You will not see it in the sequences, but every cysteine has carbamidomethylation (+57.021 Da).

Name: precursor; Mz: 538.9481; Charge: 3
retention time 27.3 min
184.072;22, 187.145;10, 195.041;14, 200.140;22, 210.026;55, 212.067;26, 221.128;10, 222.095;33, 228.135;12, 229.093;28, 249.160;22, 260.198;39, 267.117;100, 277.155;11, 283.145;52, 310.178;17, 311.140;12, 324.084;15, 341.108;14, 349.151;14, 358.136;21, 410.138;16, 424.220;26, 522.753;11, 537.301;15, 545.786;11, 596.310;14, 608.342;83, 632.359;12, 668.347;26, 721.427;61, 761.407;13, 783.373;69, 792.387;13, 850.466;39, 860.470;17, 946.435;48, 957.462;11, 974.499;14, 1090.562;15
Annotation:
- 260.198: y2+
- 283.145: a2+
- 311.140: b2+
- 424.220: b3+
- 545.786: y9++
- 596.310: y10++
- 761.407: y6+
- 860.470: y7+
- 1090.562: y9+
Best match: FYLTTEVDKEEIK
Match confidence: firm
Modifications: none | Molecular formula: C74H115N15O25 | Precursor mass error: +2.2 ppm | Bond coverage: 6 of 12 | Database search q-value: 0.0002 | Neutral mass: 1613.822 Da | Residues whose order the peaks leave open: F1-Y2, T5-E6, D8-E11, I12-K13
Probably mixed in: MYDMLNYK [z=2] - y2+ 310.178, b3+ 410.138, y4+ 537.301, y5+ 668.347, y6+ 783.373, y7+ 946.435

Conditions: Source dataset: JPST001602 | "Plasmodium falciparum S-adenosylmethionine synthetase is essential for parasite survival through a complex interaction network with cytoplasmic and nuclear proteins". Conditions of this sample: organism: Plasmodium falciparum; strain: NF54; extract: streptavidin pull-down of biotinylated proteins; method: nanoLC-MS/MS Orbitrap Exploris 480 DDA positive mode. Proteolysis: trypsin. MS/MS fragmentation: HCD.